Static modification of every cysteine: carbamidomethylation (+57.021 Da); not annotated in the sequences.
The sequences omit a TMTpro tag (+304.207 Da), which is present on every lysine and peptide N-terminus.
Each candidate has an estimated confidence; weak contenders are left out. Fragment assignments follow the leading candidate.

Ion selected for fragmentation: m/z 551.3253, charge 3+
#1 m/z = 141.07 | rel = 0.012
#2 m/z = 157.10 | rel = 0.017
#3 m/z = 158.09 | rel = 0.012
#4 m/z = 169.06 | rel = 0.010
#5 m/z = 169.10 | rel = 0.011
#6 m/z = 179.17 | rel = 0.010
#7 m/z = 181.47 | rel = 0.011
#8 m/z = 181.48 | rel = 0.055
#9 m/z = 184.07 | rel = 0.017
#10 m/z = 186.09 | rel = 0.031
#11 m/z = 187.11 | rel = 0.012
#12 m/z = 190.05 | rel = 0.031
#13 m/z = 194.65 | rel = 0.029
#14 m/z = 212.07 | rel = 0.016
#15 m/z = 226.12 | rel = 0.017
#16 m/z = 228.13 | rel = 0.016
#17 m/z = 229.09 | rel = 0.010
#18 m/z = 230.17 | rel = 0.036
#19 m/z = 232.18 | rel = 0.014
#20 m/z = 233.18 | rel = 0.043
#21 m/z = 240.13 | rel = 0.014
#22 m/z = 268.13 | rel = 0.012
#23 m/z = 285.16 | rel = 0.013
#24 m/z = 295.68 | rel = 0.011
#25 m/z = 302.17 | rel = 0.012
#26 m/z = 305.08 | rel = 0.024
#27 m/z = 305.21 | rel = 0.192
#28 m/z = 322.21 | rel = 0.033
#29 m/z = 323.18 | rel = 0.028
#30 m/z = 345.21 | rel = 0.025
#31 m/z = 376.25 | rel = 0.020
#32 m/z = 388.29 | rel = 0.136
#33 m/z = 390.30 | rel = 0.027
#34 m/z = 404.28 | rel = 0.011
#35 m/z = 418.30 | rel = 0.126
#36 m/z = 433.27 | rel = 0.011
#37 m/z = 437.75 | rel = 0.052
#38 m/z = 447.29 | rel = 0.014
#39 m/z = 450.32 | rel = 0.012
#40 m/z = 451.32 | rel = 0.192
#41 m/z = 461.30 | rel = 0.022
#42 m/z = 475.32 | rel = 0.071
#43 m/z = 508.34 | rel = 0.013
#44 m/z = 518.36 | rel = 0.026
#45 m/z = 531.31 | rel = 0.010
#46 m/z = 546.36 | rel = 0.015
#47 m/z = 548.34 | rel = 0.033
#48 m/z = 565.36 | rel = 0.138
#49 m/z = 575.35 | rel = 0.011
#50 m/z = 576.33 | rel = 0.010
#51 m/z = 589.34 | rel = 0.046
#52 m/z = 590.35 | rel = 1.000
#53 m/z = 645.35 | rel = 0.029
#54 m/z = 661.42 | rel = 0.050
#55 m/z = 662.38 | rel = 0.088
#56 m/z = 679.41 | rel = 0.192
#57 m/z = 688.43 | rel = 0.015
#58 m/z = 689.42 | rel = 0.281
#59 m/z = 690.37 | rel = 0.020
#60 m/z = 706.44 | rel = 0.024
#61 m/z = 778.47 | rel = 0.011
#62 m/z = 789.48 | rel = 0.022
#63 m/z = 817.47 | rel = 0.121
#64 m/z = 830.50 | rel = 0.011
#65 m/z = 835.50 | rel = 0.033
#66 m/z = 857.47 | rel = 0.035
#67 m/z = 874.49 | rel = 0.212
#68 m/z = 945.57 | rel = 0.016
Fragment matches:
y1 +K 451.32
y2 +N 565.36
y3 +N 679.41
y4 +V 778.47
y5 +G 835.50
b1 +L 418.30
b2 +G 475.32
b3 +D 590.35
b4 +V 689.42
b5 +Q 817.47
b6 +G 874.49
y2-NH3 548.34
y3-NH3 662.38
b6-NH3 857.47
a1 390.30
a4 661.42
a5 789.48
int. GV 157.10
int. QG-CO 158.09
int. QG 186.09
int. VQ 228.13
int. NN 229.09
int. VQG 285.16
whole tag 305.21
Proposed sequence: LGDVQGVNNK
Posterior probability: 99%
Formula: C59[13C]14H124N16[15N]4O22; Calculated mass: 1650.9550 Da; Mass error: -0.6 ppm; Matched intensity: 74%; Bond coverage: 9 of 9; Neutral mass: 1650.954 Da; Order not fixed by the main ion series: none

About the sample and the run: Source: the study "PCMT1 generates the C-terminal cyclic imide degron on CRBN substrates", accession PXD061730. The study covers Homo sapiens and Mus musculus. The sample: run type: fraction series; material: hippocampus; tmt channels: wild type and Crbn knockout mice (4 each); fraction: 10. enzyme=trypsin. Setup: Orbitrap Eclipse, HCD.